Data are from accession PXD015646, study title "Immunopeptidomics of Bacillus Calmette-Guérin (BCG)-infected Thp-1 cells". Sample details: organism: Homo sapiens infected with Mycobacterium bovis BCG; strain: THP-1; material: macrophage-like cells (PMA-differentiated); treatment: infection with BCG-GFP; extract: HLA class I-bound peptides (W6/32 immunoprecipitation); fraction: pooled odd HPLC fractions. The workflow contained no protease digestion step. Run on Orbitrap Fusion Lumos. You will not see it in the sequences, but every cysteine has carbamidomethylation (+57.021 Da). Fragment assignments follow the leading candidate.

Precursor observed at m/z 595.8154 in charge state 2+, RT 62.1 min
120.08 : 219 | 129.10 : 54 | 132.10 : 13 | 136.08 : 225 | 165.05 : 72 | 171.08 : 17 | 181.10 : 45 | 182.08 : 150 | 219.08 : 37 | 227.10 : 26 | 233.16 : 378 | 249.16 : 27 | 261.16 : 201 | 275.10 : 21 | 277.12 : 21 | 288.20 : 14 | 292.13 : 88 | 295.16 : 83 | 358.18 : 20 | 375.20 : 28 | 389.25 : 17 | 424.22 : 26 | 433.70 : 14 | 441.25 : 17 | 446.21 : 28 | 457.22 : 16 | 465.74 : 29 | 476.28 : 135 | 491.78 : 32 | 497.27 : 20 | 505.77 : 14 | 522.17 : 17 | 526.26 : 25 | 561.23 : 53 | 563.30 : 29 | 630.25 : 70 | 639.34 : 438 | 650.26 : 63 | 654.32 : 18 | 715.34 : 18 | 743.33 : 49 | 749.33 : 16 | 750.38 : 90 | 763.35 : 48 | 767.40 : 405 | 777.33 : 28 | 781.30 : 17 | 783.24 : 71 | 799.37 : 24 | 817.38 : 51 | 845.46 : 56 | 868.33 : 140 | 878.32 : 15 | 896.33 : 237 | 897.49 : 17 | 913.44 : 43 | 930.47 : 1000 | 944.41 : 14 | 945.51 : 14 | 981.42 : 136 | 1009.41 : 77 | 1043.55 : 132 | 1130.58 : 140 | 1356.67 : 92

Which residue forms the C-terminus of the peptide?
Leucine or isoleucine (L/I).

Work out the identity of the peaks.
- 132.10: y1
- 288.20: y2
- 389.25: y3
- 476.28: y4
- 639.34: y5
- 767.40: y6
- 930.47: y7
- 465.74: y7 2+
- 1043.55: y8
- 261.16: b2
- 424.22: b3
- 715.34: b5
- 750.38: y6-NH3
- 375.20: y6-H2O 2+
- 913.44: y7-NH3
- 457.22: y7-NH3 2+
- 233.16: a2
- 292.13: internal-YQ
- 120.08: F immonium
- 136.08: Y immonium

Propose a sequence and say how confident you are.
  FLYQYSTRL (99%)

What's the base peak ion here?
Identity of m/z 930.47: y7 - the last 7 residues (YQYSTRL), charge 1+.

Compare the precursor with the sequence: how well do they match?
The error is +2.6 ppm, given a calculated m/z of 595.8139.

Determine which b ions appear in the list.
b2, b3 and b5.